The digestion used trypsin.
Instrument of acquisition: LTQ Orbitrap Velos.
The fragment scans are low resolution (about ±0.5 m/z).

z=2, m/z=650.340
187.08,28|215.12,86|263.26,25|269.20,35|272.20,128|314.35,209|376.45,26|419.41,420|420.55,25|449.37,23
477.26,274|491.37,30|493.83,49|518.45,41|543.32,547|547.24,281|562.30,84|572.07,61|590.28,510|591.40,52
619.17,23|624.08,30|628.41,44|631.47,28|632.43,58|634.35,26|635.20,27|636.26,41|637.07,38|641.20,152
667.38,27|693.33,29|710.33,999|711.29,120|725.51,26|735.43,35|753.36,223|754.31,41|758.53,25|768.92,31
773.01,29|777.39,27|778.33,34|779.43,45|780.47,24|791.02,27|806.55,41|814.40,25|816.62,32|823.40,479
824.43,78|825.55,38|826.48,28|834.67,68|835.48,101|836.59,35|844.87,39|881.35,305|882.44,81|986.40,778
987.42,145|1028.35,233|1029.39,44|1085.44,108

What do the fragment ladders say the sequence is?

The precursor is at m/z 650.340, its charge is 2+, and its neutral mass is 1298.665 Da.

y ladder, starting at 19.018 for water plus a proton, read from the C-terminus:
y2 272.20: +253.18 = maybe P + R; order not shown
y3 419.41: +147.21 = F
y4 547.24: +127.83 = K/Q
y5 710.33: +163.09 = Y
y6 823.40: +113.07 = L/I
y7 986.40: +163.00 = Y
y8 1085.44: +99.04 = V
Step from the final y ion to the whole peptide (MH+): 214.23 = maybe D + V, or L/I + T; order not shown

b series, reading in from the N-terminus, initial value a proton (1.007):
b2 215.12: +214.11 = maybe D + V, or L/I + T; order not shown
b3 314.35: +99.23 = V
b4 477.26: +162.91 = Y
b5 590.28: +113.02 = L/I
b6 753.36: +163.08 = Y
b7 881.35: +127.99 = K/Q
b8 1028.35: +147.00 = F
The whole peptide (MH+ - H2O) lies 253.31 above the last b ion, matching maybe P + R; order not shown

Partial sequence: {214.11}VYLY(K/Q)F{253.18}. Read L as L or I.

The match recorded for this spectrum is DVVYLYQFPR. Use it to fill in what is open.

214.11 Da is DV, whose residues add up to 214.095.
253.18 Da is PR, whose residues add up to 253.154.
Whole peptide: calculated 1298.666 Da, measured 1298.665.

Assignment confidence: 99%
Ion assignments: 272.20 y2+ | 419.41 y3+ | 547.24 y4+ | 710.33 y5+ | 823.40 y6+ | 986.40 y7+ | 493.83 y7++ | 1085.44 y8+ | 543.32 y8++ | 215.12 b2+ | 314.35 b3+ | 477.26 b4+ | 590.28 b5+ | 753.36 b6+ | 881.35 b7+ | 1028.35 b8+ | 693.33 y5-NH3+ | 735.43 b6-H2O+ | 187.08 a2+ | 562.30 a5+ | 641.20 precursor-H2O++ | 420.55 y3+ 13C | 591.40 b5+ 13C | 711.29 y5+ 13C | 754.31 b6+ 13C | 824.43 y6+ 13C | 882.44 b7+ 13C | 987.42 y7+ 13C | 1029.39 b8+ 13C